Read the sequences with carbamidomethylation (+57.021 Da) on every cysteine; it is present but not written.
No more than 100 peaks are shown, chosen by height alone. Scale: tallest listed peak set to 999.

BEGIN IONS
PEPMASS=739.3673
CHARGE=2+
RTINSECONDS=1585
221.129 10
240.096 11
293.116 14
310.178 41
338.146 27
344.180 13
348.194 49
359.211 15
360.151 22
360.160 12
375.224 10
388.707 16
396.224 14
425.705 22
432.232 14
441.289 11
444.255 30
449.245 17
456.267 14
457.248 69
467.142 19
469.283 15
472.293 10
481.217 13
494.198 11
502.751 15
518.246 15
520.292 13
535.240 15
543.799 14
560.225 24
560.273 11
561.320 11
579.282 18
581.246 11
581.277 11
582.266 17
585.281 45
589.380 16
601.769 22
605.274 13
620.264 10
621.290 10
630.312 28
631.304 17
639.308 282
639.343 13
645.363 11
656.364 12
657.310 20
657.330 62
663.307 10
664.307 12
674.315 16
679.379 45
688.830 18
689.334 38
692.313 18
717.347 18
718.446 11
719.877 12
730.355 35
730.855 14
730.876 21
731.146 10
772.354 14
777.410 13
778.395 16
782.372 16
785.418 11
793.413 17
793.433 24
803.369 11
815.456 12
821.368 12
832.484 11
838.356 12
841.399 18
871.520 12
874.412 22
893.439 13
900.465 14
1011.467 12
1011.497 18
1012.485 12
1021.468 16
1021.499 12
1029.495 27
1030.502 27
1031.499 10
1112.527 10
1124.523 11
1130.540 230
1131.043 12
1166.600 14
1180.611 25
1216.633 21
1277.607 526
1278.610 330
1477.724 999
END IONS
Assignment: TVFTEDKAEFYK [99%]
Modified residues: none
Formula: C69H100N14O22
Theoretical neutral mass: 1476.7137 Da
Error: +4.3 ppm
Explained intensity: 70%
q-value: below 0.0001
From protein: Cyclic beta 1-2 glucan synthetase (BruAb1_0108, Q57FR0)
Protein's organism: Brucella abortus
Observed mass: 1476.720 Da
Assigned peaks: [(310.178, "y2"), (348.194, "b3"), (449.245, "b4"), (457.248, "y3"), (560.273, "b5-18"), (630.312, "y10-18(2+)"), (639.308, "y10(2+)"), (657.310, "b11-18(2+)"), (657.330, "y5"), (688.830, "y11(2+)"), (730.355, "precursor-18(2+)"), (730.855, "precursor-18(2+) M+1"), (785.418, "y6"), (900.465, "y7"), (1011.467, "y8-18"), (1012.485, "y8-17"), (1021.499, "b9"), (1029.495, "y8"), (1030.502, "y8 M+1"), (1031.499, "y8 M+2"), (1112.527, "y9-18"), (1130.540, "y9"), (1277.607, "y10"), (1278.610, "y10 M+1"), (1477.724, "precursor")]

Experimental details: Taxonomy: Brucella abortus. Recorded for this sample: material: cell lysate; extract: Strep-tag affinity pull-down of MpcA (MagStrep XT beads). Digestion was done with trypsin. The instrument was timsTOF Pro.